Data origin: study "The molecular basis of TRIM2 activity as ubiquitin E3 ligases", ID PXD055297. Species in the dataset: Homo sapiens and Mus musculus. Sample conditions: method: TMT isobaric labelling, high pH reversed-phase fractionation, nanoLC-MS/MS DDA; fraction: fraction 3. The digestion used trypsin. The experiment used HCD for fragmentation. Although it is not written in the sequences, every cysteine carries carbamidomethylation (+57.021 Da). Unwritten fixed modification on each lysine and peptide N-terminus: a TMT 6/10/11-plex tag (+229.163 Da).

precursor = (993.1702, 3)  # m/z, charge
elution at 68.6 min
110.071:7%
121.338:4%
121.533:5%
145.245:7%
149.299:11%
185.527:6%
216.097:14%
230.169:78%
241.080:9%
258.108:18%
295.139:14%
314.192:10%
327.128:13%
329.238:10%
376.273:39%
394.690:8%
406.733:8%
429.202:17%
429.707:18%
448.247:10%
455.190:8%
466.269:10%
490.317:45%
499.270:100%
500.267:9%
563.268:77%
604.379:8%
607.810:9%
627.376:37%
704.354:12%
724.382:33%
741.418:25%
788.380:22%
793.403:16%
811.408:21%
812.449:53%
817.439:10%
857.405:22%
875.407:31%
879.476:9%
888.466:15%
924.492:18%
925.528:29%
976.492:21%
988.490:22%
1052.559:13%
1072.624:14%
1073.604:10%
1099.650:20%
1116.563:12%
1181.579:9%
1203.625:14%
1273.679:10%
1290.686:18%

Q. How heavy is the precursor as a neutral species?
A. That works out to 2976.489 Da: (m/z − 1.00728) × 3.

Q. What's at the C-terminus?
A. That is lysine (K).

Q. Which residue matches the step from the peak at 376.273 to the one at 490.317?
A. Taking the difference yields 114.044, in agreement with asparagine (N), residue mass 114.043.

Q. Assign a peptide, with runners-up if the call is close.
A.
1. M(ox)ADPQSIQESQNLSMFLANHNK	0.99

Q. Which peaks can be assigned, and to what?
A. 110.07 -> H immonium | 216.10 -> QS internal | 230.17 -> tag ion | 258.11 -> QE internal | 314.19 -> y3^2 | 376.27 -> y1 | 406.73 -> y5^2 | 448.25 -> b2 | 490.32 -> y2 | 499.27 -> b3-CH4SO | 563.27 -> b3 | 627.38 -> y3 | 724.38 -> y4-NH3 | 741.42 -> y4 | 788.38 -> b5 | 811.41 -> b6-CH4SO | 812.45 -> y5 | 857.41 -> b6-H2O | 875.41 -> b6 | 924.49 -> b7-CH4SO | 925.53 -> y6 | 988.49 -> b7 | 1052.56 -> b8-CH4SO | 1072.62 -> y7 | 1116.56 -> b8 | 1273.68 -> y9-NH3 | 1290.69 -> y9

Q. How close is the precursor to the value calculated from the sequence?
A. The m/z calculates to 993.1686, so the error is +1.6 ppm.

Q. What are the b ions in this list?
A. b2, b3, b5, b6, b7 and b8.

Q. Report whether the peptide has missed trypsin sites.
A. None.